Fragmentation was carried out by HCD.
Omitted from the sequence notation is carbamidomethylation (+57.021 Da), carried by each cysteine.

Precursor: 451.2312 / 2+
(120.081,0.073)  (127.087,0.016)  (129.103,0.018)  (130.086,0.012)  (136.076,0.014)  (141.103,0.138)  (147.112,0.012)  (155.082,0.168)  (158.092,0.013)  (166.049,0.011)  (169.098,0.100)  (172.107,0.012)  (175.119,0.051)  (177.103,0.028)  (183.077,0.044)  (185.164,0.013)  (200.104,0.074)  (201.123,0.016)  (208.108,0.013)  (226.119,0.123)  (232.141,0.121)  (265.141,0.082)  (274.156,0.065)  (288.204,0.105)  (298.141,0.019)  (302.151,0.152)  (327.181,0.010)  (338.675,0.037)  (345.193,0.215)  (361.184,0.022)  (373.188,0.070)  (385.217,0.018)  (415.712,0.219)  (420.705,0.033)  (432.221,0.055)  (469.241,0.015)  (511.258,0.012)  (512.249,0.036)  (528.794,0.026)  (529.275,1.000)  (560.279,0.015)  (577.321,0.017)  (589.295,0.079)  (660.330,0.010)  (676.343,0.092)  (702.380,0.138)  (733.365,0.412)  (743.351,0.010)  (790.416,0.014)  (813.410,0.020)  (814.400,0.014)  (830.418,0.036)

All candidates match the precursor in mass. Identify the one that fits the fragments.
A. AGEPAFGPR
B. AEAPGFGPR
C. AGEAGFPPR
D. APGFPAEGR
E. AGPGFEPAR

Candidate D, APGFPAEGR.

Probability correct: 0.99
Assignments: 175.119 (y1) | 232.141 (y2) | 361.184 (y3) | 432.221 (y4) | 529.275 (y5) | 265.141 (y5++) | 676.343 (y6) | 338.675 (y6++) | 733.365 (y7) | 830.418 (y8) | 415.712 (y8++) | 169.098 (b2) | 226.119 (b3) | 373.188 (b4) | 158.092 (y1-NH3) | 511.258 (y5-H2O) | 512.249 (y5-NH3) | 208.108 (b3-H2O) | 141.103 (a2) | 345.193 (a4) | 127.087 (internal PG-CO) | 155.082 (internal PG) | 298.141 (internal PAE) | 302.151 (internal PGF) | 120.081 (Imm-F)